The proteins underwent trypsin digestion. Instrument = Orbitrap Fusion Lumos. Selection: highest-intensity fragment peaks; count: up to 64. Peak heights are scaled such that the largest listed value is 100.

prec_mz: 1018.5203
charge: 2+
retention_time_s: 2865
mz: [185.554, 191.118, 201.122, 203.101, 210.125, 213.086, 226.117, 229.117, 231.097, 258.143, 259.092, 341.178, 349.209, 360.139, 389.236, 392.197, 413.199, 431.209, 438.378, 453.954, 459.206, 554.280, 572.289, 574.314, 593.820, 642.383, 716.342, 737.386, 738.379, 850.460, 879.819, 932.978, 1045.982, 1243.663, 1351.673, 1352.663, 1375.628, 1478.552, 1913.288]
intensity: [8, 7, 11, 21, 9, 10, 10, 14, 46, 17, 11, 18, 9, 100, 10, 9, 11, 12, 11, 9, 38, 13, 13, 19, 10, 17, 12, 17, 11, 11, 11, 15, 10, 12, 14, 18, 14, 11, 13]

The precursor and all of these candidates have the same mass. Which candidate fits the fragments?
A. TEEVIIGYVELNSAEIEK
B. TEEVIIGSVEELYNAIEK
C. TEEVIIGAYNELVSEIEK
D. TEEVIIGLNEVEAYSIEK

The answer is TEEVIIGSVEELYNAIEK, option B. b and y ion matches: 6 for A, 9 for B, 6 for C and 6 for D.

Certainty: high
Labelled peaks:
- 201.122: internal EV-CO
- 203.101: a2
- 213.086: b2-H2O
- 229.117: internal EV
- 231.097: b2
- 258.143: y2-H2O
- 259.092: internal EE
- 360.139: b3
- 389.236: y3
- 431.209: a4
- 459.206: b4
- 554.280: b5-H2O
- 572.289: b5
- 574.314: y5
- 737.386: y6
- 850.460: y7
- 1351.673: y12